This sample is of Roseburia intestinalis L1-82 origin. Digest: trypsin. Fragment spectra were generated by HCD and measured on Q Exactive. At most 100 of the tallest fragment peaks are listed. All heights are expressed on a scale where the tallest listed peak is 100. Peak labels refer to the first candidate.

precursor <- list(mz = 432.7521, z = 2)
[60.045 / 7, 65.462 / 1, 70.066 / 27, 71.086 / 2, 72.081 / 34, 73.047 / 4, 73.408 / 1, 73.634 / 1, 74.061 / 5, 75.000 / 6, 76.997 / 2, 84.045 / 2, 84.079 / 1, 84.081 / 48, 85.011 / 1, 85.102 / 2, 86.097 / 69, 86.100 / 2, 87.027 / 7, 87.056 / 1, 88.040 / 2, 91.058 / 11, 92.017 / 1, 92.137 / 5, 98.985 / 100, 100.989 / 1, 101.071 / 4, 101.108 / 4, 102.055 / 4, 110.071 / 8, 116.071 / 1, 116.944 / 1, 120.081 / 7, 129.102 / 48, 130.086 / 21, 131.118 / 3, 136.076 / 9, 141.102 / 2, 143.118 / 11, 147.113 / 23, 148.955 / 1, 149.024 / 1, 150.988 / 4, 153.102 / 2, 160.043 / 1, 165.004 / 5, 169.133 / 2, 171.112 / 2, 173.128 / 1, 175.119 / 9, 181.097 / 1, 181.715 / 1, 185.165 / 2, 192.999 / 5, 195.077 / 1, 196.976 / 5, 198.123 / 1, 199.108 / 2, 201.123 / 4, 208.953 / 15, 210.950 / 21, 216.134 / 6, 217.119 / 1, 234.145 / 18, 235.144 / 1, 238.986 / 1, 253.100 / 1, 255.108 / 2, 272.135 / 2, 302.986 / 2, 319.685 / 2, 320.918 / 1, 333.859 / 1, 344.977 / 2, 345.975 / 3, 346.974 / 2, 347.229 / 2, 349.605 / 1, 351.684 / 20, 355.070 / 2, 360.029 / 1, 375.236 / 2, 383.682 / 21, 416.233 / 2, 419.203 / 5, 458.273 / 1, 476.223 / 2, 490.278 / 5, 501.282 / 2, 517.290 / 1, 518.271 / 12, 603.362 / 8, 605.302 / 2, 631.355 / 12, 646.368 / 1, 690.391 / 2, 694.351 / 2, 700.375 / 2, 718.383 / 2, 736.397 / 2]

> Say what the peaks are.
147.113 y1; 234.145 y2; 347.229 y3; 375.236 y6++; 272.135 b2; 419.203 b3; 518.271 b4; 631.355 b5; 718.383 b6; 129.102 y1-H2O; 130.086 y1-NH3; 216.134 y2-H2O; 217.119 y2-NH3; 255.108 b2-NH3; 700.375 b6-H2O; 88.040 a1; 490.278 a4; 603.362 a5; 690.391 a6; 60.045 imm(S); 72.081 imm(V); 84.081 imm(K-NH3); 86.097 imm(L/I); 101.108 imm(K); 120.081 imm(F)

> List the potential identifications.
#1 DRFVLSK (0.99)

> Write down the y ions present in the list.
y1, y2, y3 and y6.

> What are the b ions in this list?
b2, b3, b4, b5 and b6.

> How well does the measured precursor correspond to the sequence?
The calculated value is m/z 432.7505, and the resulting error is +3.6 ppm.

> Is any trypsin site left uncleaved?
The sequence shows 1: after R2.